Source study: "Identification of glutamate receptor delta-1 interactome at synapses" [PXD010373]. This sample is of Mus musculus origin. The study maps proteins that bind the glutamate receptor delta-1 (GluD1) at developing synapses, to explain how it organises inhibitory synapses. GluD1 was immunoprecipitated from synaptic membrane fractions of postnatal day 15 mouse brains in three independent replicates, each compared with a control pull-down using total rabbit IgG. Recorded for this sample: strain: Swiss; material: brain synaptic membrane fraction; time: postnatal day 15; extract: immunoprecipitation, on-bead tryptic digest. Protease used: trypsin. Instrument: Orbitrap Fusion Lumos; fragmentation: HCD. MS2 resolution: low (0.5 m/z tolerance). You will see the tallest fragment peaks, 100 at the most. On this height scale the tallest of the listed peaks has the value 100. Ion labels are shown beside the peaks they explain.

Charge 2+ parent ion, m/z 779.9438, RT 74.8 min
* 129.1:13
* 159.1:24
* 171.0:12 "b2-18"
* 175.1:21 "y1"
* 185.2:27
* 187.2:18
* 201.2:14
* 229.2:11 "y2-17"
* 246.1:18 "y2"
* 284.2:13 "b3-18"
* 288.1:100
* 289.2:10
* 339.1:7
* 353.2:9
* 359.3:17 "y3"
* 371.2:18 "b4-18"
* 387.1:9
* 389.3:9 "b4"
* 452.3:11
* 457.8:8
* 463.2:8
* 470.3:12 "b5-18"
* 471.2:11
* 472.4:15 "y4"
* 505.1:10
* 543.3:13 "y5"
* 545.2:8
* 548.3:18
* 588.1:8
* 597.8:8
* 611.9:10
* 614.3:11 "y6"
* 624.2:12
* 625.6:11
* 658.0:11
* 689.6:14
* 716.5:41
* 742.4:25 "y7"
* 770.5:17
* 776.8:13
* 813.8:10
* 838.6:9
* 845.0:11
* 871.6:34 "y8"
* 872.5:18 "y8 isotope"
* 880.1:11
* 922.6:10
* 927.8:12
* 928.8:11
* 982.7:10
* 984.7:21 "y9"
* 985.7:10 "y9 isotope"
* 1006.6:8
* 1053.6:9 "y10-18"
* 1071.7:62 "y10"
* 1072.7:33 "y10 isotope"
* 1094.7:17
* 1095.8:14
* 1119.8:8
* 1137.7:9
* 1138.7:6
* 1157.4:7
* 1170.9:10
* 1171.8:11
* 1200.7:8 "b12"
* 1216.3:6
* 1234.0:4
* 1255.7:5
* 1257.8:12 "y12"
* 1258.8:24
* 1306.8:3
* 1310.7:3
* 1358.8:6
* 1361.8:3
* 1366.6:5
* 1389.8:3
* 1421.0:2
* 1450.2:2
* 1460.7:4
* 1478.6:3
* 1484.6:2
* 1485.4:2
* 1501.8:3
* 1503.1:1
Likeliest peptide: STLSVSLEQAAILAR (0.99)
Modifications: none; Monoisotopic mass: 1557.8726 Da; Error: +0.3 ppm; Share of listed intensity explained: 36%; Cleavages seen: 12 of 14; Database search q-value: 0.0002; From protein: Phosphatidylinositol 3,4,5-trisphosphate-dependent Rac exchanger 1 protein (Prex1, Q69ZK0); Residues: 1581-1595; Organism: Mus musculus; Precursor neutral mass: 1557.873 Da